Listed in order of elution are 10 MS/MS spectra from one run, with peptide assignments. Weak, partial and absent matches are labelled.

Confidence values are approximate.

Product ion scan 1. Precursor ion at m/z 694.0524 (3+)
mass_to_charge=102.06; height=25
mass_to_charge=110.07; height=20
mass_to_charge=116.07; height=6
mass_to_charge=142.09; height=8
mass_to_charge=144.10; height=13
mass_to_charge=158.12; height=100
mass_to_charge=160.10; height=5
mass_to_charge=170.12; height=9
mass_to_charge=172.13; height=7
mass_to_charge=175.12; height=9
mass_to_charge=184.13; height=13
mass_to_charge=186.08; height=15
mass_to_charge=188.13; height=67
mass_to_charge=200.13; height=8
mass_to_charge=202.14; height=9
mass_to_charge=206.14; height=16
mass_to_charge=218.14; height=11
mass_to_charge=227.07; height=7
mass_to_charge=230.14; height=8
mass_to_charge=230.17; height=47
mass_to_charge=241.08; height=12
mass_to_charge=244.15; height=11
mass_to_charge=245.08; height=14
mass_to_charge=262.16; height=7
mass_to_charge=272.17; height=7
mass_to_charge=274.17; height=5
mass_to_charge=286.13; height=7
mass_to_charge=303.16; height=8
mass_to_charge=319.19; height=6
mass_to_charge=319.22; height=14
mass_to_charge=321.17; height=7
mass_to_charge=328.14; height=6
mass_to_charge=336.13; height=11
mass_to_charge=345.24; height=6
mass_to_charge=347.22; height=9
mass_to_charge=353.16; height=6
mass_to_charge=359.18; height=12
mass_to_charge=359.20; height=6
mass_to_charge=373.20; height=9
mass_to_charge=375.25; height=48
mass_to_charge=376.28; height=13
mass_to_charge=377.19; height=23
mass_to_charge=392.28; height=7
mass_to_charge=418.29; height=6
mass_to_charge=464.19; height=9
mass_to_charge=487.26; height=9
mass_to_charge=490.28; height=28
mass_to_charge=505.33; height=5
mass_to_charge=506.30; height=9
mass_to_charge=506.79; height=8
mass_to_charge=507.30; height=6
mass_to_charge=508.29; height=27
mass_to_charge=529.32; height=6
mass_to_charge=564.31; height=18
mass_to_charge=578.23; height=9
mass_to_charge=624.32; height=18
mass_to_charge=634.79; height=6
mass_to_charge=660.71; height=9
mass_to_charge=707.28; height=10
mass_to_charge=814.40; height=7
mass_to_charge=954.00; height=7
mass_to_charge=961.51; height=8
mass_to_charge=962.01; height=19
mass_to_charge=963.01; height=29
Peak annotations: 102.06 = immonium E | 230.17 = cleaved tag | 244.15 = y2-H2O++ | 373.20 = b4++ | 376.28 = y1+ | 505.33 = y2+ | 529.32 = b2+
Suggested sequence: [TMT6plex]-AK[Succinyl]SEENTK[TMT6plex]EEK[TMT6plex] (prob. 35%)

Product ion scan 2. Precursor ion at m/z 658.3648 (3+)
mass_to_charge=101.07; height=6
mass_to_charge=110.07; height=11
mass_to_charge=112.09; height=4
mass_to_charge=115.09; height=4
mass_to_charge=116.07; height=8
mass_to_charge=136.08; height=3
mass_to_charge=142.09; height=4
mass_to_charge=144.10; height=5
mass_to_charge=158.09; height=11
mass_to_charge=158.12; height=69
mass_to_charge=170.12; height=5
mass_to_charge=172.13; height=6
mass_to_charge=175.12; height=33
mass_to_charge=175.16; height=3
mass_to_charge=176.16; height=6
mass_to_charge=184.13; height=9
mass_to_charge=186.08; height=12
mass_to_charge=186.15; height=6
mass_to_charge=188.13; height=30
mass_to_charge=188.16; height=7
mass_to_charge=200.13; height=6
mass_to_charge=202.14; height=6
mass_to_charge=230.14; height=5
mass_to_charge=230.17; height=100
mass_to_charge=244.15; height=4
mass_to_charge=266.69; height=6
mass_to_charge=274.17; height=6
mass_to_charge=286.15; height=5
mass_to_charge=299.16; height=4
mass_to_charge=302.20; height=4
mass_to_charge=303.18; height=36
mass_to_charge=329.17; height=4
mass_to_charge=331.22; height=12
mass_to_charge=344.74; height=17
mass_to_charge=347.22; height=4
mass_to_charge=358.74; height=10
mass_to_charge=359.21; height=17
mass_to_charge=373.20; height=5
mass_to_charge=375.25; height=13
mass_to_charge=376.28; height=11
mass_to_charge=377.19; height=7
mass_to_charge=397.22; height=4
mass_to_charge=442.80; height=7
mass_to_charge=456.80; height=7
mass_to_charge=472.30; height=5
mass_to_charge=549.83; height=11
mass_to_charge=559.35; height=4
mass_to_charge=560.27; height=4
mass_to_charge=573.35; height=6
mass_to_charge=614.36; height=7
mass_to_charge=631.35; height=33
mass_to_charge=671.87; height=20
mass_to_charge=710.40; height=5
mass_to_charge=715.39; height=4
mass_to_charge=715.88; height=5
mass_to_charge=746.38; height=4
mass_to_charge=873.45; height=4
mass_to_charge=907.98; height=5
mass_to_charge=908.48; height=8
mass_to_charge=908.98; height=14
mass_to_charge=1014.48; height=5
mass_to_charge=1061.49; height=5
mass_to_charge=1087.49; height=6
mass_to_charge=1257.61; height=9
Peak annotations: 101.07 = immonium Q | 112.09 = immonium R-NH3 | 158.09 = y1-NH3+ | 175.12 = y1+ | 230.17 = cleaved tag | 331.22 = a1+ | 358.74 = b2++ | 359.21 = b1+ | 456.80 = b4++ | 549.83 = b6++ | 614.36 = b7++ | 631.35 = y5+ | 671.87 = b8++ | 715.39 = b9++ | 715.88 = b9++ isotope | 746.38 = y6+ | 1061.49 = y9+ | 1257.61 = y11+
Suggested sequence: [TMT6plex]-EK[TMT6plex]PVGEEDSQQLR (prob. 95%)
Chemical formula: C78[13C]8H143N21[15N]2O29

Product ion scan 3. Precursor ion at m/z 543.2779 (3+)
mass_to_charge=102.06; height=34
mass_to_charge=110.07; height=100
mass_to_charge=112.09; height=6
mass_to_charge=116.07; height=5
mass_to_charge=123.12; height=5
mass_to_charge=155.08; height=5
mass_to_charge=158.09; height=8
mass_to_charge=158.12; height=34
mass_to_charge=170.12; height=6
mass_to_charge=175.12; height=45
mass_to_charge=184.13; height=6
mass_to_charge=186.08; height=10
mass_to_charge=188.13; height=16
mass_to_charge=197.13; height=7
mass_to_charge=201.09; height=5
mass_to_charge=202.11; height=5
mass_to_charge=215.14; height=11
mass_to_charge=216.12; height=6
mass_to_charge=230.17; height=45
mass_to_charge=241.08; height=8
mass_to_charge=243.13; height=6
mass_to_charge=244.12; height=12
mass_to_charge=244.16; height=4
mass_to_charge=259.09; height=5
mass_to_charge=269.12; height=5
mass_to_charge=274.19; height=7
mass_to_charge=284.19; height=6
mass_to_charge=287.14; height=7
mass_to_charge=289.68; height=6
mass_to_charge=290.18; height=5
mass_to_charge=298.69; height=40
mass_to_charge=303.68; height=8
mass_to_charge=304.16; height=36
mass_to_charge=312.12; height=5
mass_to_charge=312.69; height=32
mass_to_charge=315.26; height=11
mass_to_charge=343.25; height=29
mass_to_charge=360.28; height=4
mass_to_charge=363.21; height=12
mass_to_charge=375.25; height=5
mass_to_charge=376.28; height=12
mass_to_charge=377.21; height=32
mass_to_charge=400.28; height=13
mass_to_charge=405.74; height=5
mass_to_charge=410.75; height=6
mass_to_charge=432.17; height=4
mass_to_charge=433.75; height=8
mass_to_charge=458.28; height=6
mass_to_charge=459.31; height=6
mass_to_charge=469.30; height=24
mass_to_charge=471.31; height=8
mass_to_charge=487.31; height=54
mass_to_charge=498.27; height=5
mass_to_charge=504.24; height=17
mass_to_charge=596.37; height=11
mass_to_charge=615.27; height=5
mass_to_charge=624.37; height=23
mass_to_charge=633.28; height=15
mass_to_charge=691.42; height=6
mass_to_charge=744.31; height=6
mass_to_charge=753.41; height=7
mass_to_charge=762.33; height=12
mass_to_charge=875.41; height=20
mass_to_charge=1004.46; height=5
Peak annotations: 102.06 = immonium E | 110.07 = immonium H | 112.09 = immonium R-NH3 | 158.09 = y1-NH3+ | 175.12 = y1+ | 201.09 = int(EA) | 215.14 = int(EL-CO) | 230.17 = cleaved tag | 241.08 = int(EE-H2O) | 243.13 = int(EL) | 259.09 = int(EE) | 287.14 = y2-NH3+ | 303.68 = b3-H2O++ | 304.16 = y2+ | 312.69 = b3++ | 315.26 = a1+ | 343.25 = b1+ | 377.21 = b4++ | 433.75 = b5++ | 471.31 = b2+ | 498.27 = b6++ | 504.24 = y4+ | 596.37 = a3+ | 615.27 = y5-H2O+ | 624.37 = b3+ | 633.28 = y5+ | 744.31 = y6-H2O+ | 753.41 = b4+ | 762.33 = y6+ | 875.41 = y7+ | 1004.46 = y8+
Suggested sequence: [TMT6plex]-IQH[Oxidation]ELEEAEER (prob. 30%) or [TMT6plex]-LQH[Oxidation]ELEEAEER (prob. 30%)
I/L variants: identical fragment masses.

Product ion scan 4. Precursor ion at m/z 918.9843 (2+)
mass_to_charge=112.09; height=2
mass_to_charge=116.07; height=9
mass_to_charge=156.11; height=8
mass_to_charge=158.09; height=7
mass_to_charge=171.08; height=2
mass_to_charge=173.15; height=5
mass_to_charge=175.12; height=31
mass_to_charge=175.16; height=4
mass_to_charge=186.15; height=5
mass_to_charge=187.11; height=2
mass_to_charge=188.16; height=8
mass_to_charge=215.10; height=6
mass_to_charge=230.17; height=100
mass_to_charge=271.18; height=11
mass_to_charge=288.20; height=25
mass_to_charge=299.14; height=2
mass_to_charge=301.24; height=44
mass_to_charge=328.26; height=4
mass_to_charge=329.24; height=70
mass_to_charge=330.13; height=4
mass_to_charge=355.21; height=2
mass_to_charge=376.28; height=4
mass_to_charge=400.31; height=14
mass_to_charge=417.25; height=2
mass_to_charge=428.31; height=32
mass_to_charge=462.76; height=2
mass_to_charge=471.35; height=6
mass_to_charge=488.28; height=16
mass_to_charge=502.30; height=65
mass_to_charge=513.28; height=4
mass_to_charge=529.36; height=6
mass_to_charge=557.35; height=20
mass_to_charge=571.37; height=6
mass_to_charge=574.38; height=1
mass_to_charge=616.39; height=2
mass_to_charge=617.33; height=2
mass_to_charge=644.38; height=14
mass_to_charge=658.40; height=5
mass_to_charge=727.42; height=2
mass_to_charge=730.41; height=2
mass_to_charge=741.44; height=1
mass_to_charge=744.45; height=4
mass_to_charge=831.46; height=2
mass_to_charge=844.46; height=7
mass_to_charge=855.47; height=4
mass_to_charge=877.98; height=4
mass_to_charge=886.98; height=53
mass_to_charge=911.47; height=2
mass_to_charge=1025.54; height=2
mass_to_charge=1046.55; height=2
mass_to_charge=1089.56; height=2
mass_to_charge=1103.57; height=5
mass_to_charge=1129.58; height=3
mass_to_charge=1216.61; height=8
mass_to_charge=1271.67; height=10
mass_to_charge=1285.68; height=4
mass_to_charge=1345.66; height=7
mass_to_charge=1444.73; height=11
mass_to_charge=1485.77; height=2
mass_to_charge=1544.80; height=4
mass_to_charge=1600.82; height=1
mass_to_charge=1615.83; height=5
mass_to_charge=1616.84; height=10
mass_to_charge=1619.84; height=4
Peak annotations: no ion series assigned
Suggested sequence: unassigned

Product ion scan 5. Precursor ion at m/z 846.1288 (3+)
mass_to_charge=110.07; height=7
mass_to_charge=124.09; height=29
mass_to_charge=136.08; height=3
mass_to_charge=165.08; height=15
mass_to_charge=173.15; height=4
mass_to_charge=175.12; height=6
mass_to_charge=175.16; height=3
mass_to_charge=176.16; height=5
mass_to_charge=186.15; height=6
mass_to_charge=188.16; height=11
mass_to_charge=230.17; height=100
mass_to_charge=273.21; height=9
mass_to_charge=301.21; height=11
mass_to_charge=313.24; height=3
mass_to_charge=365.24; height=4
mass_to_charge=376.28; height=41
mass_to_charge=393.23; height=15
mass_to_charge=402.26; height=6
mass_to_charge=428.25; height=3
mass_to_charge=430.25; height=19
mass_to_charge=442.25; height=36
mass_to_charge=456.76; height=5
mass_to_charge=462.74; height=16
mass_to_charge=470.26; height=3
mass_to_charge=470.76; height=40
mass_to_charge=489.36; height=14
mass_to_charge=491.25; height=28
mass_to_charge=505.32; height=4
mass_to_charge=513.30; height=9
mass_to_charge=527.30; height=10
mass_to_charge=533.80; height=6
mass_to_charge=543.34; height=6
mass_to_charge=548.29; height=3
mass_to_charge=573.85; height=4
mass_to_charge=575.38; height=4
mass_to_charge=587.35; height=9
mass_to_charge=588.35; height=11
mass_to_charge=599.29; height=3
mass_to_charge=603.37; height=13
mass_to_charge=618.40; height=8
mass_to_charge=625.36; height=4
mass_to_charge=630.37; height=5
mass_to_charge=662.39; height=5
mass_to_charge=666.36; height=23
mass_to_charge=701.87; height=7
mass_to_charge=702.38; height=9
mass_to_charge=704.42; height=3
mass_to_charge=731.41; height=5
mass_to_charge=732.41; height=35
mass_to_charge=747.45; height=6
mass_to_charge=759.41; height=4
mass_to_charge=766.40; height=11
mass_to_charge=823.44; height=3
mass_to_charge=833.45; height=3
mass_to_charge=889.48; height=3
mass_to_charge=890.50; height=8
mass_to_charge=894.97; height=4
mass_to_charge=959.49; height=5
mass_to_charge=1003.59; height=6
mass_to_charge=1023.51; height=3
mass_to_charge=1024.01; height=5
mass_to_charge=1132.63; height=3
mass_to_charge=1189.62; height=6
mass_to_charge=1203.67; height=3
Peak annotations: 230.17 = cleaved tag | 273.21 = a1+ | 301.21 = b1+ | 376.28 = y1+ | 402.26 = a2+ | 430.25 = b2+ | 489.36 = y2+ | 543.34 = b3+ | 587.35 = b7++ | 618.40 = y3+ | 630.37 = b4+ | 747.45 = y4+ | 759.41 = b5+ | 890.50 = y5+ | 1003.59 = y6+ | 1132.63 = y7+ | 1203.67 = y8+
Suggested sequence: [TMT6plex]-AELSEGK[TMT6plex]C[Carbamidomethyl]AELE[Methyl]EELK[TMT6plex] (prob. 90%)
Chemical formula: C101[13C]12H189N22[15N]3O37S

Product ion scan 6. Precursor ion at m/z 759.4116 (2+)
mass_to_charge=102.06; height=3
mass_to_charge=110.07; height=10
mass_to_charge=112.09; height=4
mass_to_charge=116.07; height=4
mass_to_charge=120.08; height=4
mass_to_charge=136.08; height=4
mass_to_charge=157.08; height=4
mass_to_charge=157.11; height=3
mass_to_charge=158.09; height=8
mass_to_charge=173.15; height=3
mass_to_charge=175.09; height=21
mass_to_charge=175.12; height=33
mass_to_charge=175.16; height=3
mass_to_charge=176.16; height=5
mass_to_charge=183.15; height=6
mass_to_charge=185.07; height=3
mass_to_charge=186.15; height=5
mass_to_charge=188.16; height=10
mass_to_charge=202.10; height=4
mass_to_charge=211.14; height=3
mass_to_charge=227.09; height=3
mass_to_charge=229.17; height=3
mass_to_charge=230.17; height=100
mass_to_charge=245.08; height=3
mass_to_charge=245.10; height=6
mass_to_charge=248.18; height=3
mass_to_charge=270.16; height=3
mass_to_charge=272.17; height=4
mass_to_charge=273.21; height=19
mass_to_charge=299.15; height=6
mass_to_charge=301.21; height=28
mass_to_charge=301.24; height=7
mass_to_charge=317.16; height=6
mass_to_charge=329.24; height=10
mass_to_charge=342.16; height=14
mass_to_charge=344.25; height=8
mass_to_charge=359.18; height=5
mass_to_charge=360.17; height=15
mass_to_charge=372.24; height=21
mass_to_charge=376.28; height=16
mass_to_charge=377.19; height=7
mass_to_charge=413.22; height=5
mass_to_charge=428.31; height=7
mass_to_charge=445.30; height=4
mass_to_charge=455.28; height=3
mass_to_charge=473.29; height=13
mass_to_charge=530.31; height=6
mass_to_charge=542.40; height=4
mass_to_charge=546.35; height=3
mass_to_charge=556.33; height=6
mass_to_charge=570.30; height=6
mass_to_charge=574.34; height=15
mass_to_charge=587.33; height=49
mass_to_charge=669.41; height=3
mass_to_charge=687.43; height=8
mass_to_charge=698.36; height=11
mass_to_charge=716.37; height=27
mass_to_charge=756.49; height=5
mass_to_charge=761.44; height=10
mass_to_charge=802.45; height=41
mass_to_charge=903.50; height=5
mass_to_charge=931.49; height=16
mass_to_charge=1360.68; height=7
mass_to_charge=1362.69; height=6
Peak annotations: 102.06 = immonium E | 112.09 = immonium R-NH3 | 157.11 = y1-H2O+ | 158.09 = y1-NH3+ | 175.12 = y1+ | 183.15 = int(PI-CO) | 211.14 = int(PI) | 230.17 = cleaved tag | 245.08 = int(DE) | 273.21 = a1+ | 301.21 = b1+ | 344.25 = a2+ | 359.18 = y2-H2O+ | 360.17 = y2-NH3+ | 372.24 = b2+ | 377.19 = y2+ | 413.22 = int(PIW[Oxidation]) | 445.30 = a3+ | 455.28 = b3-H2O+ | 473.29 = b3+ | 546.35 = a4+ | 556.33 = b4-H2O+ | 570.30 = y4-NH3+ | 574.34 = b4+ | 587.33 = y4+ | 669.41 = b5-H2O+ | 687.43 = b5+ | 698.36 = y5-H2O+ | 716.37 = y5+ | 802.45 = b6+ | 903.50 = a7+ | 931.49 = b7+
Suggested sequence: [TMT6plex]-AATTLDEPIW[Oxidation]R (prob. 75%)

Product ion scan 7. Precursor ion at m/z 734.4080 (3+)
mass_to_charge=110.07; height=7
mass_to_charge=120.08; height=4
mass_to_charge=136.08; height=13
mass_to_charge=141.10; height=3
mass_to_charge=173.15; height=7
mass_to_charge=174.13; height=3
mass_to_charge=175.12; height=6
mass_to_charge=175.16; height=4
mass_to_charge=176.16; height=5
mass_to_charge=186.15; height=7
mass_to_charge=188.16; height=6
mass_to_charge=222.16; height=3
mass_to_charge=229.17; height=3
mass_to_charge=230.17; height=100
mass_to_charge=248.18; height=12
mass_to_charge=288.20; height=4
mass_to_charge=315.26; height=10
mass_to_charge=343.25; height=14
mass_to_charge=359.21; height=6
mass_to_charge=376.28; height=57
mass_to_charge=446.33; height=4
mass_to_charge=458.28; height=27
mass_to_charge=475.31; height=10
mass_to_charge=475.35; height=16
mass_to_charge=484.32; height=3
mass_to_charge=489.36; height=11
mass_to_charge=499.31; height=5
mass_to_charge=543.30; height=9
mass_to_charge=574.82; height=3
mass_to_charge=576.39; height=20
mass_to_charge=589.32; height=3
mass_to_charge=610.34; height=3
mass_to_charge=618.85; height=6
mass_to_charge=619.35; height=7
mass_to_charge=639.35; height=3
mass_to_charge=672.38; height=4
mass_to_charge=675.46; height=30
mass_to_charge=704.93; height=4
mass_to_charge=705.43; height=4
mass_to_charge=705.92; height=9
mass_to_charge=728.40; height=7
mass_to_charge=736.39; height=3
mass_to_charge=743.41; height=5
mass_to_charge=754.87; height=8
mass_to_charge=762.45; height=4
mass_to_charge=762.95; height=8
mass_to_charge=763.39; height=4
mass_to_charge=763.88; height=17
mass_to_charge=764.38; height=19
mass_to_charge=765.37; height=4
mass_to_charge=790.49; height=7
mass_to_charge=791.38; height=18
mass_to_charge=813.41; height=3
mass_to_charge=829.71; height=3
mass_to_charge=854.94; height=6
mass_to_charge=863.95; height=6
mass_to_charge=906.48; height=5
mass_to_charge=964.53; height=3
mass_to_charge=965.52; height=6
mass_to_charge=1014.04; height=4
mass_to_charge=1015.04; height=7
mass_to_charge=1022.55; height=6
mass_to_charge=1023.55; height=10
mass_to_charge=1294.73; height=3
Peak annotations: 230.17 = cleaved tag | 315.26 = a1+ | 343.25 = b1+ | 376.28 = y1+ | 458.28 = b2+ | 475.35 = y2+ | 576.39 = y3+ | 675.46 = y4+ | 728.40 = prec-H2O+++ | 754.87 = b8-H2O++ | 763.88 = b8++ | 764.38 = b8++ isotope | 790.49 = y5+ | 813.41 = b9++ | 854.94 = b10-H2O++ | 863.95 = y10-NH3++
Suggested sequence: [TMT6plex]-LDWDK[TMT6plex]AWDVTVK[TMT6plex], carrying a potassium ion in place of a proton (+37.956 Da) at an undetermined site (prob. 90%)

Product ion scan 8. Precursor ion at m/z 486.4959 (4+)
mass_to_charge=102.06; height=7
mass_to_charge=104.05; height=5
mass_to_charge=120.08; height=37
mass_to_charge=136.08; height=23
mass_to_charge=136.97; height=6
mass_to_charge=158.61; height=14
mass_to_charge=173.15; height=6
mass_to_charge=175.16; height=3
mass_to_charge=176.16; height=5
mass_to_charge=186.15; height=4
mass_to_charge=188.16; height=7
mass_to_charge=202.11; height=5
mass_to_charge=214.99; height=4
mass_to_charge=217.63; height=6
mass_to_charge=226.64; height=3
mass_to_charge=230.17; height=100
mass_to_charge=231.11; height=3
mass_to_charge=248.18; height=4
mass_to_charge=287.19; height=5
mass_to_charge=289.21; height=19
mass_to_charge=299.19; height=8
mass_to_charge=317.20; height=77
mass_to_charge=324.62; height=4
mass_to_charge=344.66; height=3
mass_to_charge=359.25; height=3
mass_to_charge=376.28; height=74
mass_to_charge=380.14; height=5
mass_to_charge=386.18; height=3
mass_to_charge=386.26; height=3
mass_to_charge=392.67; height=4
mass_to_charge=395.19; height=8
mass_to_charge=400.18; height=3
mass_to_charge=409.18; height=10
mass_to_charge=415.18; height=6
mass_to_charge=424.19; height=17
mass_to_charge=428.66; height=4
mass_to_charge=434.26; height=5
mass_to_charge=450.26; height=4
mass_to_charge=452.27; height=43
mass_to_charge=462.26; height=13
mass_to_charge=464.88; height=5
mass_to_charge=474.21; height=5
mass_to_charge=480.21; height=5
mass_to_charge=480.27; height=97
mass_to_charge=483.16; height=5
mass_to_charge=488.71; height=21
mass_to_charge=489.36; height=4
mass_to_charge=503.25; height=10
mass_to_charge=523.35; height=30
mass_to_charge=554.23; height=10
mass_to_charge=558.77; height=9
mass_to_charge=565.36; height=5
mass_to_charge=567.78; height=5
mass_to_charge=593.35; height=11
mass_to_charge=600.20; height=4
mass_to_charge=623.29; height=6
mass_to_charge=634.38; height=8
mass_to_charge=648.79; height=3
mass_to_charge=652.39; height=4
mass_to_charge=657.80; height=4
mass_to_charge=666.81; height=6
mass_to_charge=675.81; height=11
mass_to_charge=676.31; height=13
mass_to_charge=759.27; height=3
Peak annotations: no ion series assigned
Suggested sequence: no confident match

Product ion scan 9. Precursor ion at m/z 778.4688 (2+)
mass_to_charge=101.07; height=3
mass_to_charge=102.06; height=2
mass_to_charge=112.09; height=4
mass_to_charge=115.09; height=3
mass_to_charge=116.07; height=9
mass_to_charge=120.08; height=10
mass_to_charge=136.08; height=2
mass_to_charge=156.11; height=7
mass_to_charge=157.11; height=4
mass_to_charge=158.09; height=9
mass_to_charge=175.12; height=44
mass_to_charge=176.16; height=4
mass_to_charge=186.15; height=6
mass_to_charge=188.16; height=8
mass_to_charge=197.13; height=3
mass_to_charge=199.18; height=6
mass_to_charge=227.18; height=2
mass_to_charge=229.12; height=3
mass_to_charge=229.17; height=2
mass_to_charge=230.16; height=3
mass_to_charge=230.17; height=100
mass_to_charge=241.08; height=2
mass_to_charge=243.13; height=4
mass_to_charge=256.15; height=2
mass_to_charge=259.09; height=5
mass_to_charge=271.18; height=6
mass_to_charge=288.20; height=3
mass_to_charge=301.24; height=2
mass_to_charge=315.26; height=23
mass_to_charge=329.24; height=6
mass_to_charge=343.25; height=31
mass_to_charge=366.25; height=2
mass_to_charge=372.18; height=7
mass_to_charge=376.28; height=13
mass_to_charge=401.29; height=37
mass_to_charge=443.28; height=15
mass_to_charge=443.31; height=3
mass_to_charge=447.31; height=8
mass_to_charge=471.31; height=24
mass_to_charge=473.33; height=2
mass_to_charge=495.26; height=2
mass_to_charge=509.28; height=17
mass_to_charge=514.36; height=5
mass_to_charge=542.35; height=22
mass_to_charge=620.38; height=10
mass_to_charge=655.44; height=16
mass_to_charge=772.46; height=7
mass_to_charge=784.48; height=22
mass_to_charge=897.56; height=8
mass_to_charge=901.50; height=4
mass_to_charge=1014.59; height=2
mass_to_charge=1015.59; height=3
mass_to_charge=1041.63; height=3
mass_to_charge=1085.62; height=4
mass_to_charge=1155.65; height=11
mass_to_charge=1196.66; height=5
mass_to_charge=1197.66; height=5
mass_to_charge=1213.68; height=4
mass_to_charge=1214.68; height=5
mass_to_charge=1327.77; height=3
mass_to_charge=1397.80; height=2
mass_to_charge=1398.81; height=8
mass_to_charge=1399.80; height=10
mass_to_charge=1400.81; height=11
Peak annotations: 101.07 = immonium Q | 102.06 = immonium E | 112.09 = immonium R-NH3 | 157.11 = y1-H2O+ | 158.09 = y1-NH3+ | 175.12 = y1+ | 199.18 = int(LL-CO) | 227.18 = int(LL) | 229.12 = int(DL) | 230.17 = cleaved tag | 241.08 = int(E[Methyl]D-H2O) | 243.13 = int(IE) | 259.09 = int(E[Methyl]D) | 271.18 = y2-NH3+ | 288.20 = y2+ | 315.26 = a1+ | 343.25 = b1+ | 372.18 = int(LE[Methyl]D) | 401.29 = y3+ | 443.31 = a2+ | 471.31 = b2+ | 514.36 = a3+ | 542.35 = b3+ | 655.44 = b4+ | 772.46 = y6+ | 784.48 = b5+ | 897.56 = b6+ | 901.50 = y7+ | 1014.59 = y8+ | 1085.62 = y9+ | 1155.65 = b8+ | 1196.66 = y10-NH3+ | 1197.66 = y10-NH3+ isotope | 1213.68 = y10+ | 1214.68 = y10+ isotope
Suggested sequence: [TMT6plex]-IQAIELE[Methyl]DLLR (prob. 70%) or [TMT6plex]-IQAIELED[Methyl]LLR (prob. 15%)
The site of the modification is ambiguous.

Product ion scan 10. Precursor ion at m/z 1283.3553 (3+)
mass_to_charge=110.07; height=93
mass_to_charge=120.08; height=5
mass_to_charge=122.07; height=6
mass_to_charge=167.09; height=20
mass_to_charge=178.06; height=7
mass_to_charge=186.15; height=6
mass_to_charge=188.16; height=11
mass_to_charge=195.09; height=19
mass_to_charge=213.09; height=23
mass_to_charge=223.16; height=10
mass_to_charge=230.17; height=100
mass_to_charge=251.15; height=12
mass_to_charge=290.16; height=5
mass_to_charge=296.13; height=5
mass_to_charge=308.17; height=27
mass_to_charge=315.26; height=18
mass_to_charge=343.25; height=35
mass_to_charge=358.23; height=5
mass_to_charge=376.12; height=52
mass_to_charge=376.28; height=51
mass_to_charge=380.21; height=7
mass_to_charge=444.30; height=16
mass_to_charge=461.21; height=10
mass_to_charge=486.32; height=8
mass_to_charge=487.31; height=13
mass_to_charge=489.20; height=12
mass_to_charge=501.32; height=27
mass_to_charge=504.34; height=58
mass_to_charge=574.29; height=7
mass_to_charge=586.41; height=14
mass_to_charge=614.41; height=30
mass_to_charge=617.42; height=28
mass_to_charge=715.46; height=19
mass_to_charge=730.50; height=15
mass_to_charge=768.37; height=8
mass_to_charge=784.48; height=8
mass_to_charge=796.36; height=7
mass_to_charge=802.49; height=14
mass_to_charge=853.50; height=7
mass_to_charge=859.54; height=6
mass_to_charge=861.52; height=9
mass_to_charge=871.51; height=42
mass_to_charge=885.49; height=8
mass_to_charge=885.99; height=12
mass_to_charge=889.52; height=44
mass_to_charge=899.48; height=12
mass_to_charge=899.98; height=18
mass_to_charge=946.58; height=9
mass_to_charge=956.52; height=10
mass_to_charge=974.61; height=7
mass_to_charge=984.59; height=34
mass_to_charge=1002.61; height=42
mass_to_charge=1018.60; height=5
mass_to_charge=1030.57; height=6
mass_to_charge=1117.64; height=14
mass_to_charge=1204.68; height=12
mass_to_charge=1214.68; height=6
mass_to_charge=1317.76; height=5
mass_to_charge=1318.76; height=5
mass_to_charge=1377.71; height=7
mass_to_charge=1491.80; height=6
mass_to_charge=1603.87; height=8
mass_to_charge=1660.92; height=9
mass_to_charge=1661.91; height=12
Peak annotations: 110.07 = immonium H | 120.08 = immonium F | 167.09 = int(GH-CO) | 195.09 = int(GH) | 213.09 = int(PD) | 223.16 = int(HL-CO) | 230.17 = cleaved tag | 251.15 = int(HL) | 308.17 = int(LGH) | 315.26 = a1+ | 343.25 = b1+ | 376.12 = int(PDM[Dioxidation]) | 376.28 = y1+ | 444.30 = b2+ | 486.32 = y2-H2O+ | 487.31 = y2-NH3+ | 489.20 = int(IPDM[Dioxidation]) | 501.32 = b3+ | 504.34 = y2+ | 586.41 = a4+ | 614.41 = b4+ | 617.42 = y3+ | 715.46 = b5+ | 730.50 = y4+ | 784.48 = b6-H2O+ | 802.49 = b6+ | 859.54 = y5+ | 861.52 = a7+ | 871.51 = b7-H2O+ | 889.52 = b7+ | 899.48 = b15++ | 899.98 = b15++ isotope | 946.58 = y6+ | 974.61 = a8+ | 984.59 = b8-H2O+ | 1002.61 = b8+ | 1117.64 = y8+ | 1204.68 = y9+ | 1214.68 = b10+ | 1317.76 = y10+ | 1318.76 = y10+ isotope | 1377.71 = b11+ | 1603.87 = b13+ | 1660.92 = b14+ | 1661.91 = b14+ isotope
Suggested sequence: [TMT6plex]-LTGLTSSIPDM[Dioxidation]ILGHLFSQEELSGNSELIQK[TMT6plex] (prob. 90%)
Chemical formula: C163[13C]8H281N39[15N]2O56S

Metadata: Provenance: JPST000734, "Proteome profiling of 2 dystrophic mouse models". Sample organism: Mus musculus. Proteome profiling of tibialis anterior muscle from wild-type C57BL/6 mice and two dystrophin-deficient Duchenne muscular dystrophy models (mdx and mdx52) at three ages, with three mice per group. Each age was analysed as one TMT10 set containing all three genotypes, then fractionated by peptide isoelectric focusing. Sample conditions: strain: C57BL/6 background; material: tibialis anterior muscle; health: mixed: healthy and Duchenne muscular dystrophy models; time: 16 weeks of age; multiplexed genotypes: wild type, mdx, mdx52 (3 mice each); fraction: IEF fraction 41. Enzymatic digestion was performed using trypsin. Instrument: Q Exactive, HCD.